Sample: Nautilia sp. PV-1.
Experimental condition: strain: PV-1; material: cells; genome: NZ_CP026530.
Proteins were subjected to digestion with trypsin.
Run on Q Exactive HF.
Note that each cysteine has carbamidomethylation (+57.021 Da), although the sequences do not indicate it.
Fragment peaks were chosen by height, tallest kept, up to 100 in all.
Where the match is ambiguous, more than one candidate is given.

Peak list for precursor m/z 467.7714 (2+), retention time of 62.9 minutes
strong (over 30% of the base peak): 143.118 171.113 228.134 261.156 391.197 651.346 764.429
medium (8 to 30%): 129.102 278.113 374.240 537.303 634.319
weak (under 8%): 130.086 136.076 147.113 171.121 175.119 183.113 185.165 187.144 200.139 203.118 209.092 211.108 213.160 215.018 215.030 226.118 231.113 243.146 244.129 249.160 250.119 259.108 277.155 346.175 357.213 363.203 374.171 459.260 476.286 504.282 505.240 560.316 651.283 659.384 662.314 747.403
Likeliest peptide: AVINYINK 99%
Modifications: none
Error: -0.1 ppm
Matched intensity: 88%
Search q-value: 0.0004
Protein match: DNA gyrase subunit B (gyrB, B9L737)
Order not fixed by the main ion series: A1-V2
Matched peaks:
- y1-H2O, 129.102
- y1-NH3, 130.086
- Imm-Y, 136.076
- a2, 143.118
- y1, 147.113
- b2, 171.113
- int(VI-CO), 185.165
- int(IN-CO), 200.139
- int(VI), 213.160
- int(IN), 228.134
- y2-H2O, 243.146
- y2-NH3, 244.129
- int(YI-CO), 249.160
- int(NY-CO), 250.119
- y2, 261.156
- int(YI), 277.155
- int(NY), 278.113
- y3-NH3, 357.213
- y3, 374.240
- int(INY), 391.197
- precursor-NH3++, 459.260
- int(INYI), 504.282
- int(NYIN), 505.240
- y4, 537.303
- y5-NH3, 634.319
- y5, 651.346
- y6-NH3, 747.403
- y6, 764.429